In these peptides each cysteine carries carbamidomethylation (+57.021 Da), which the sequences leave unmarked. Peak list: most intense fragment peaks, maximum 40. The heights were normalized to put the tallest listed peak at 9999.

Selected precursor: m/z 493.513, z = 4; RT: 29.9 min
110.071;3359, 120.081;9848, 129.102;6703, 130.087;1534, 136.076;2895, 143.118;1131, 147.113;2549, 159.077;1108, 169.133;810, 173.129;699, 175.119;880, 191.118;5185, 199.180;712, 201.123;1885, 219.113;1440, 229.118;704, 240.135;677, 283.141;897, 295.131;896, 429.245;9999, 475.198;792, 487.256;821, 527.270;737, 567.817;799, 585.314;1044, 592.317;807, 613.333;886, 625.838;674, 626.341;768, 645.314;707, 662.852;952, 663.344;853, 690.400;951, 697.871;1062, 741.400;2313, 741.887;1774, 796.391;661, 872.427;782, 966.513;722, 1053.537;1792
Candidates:
1. AFTGLSGLSKHVQTDPGQK (90%)
Mods: none | Molecular formula: C86H139N25O28 | Theoretical neutral mass: 1970.0221 Da | Matched intensity: 64% | Backbone bonds with an ion: 5 of 18 | Observed mass: 1970.023 Da | Residues whose order the peaks leave open: A1-F2, T3-S6, G7-Q13, T14-D15, P16-Q18
Fragment annotation: 147.113 = y1 | 429.245 = y4 | 645.314 = y6 | 697.871 = y13++ | 219.113 = b2 | 129.102 = y1-H2O | 130.087 = y1-NH3 | 191.118 = a2 | 159.077 = internal TG | 173.129 = internal LS-CO | 201.123 = internal LS | 283.141 = internal PGQ | 110.071 = imm. H | 120.081 = imm. F

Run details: Recorded for this sample: run type: standard. Peptide fragmentation: HCD. Sample: chemically synthesised peptides.